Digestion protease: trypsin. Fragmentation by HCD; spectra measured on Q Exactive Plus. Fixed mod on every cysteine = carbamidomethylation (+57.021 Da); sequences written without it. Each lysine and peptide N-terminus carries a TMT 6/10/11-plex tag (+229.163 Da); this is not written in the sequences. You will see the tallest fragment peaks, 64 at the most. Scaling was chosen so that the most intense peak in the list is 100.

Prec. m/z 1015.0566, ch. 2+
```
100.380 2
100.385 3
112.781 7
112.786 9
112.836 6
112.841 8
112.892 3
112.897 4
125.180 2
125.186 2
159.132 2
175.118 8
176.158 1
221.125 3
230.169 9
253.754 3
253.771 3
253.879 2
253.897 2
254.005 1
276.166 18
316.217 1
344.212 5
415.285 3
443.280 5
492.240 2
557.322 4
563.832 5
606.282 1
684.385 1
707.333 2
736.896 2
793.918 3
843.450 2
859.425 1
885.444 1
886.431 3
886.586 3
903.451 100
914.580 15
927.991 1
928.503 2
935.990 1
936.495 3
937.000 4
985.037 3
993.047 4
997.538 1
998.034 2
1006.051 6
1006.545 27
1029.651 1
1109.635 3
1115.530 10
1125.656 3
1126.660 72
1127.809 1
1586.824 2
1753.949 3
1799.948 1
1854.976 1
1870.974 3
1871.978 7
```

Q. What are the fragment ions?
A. [(175.118, "y1 +R"), (276.166, "y2 +T"), (492.240, "y4 +SE"), (606.282, "y5 +N"), (707.333, "y6 +T"), (903.451, "y8 +PV"), (1115.530, "y10 +PD"), (736.896, "y11 2+ +K"), (1586.824, "y12 +N"), (793.918, "y12 2+"), (843.450, "y13 2+ +V"), (344.212, "b1 +N"), (443.280, "b2 +V"), (557.322, "b3 +N"), (914.580, "b4 +K"), (1126.660, "b6 +PD"), (1753.949, "b12"), (1854.976, "b13 +T"), (927.991, "b13 2+"), (885.444, "y8-H2O"), (886.431, "y8-NH3"), (1109.635, "b6-NH3"), (316.217, "a1"), (415.285, "a2"), (886.586, "a4"), (1006.051, "precursor-H2O 2+"), (1006.545, "precursor-NH3 2+"), (684.385, "internal-NKPD"), (230.169, "whole tag")]

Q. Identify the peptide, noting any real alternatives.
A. NVNKPDPVTNSETR
Match probability: 99%

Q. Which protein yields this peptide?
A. Rap1a immunity protein domain-containing protein (E8L03_08585, A0ABX6NEF2), residues 162 to 175; number of other genes with the same peptide: 2.

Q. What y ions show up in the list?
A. y1, y2, y4, y5, y6, y8, y10, y11, y12 and y13.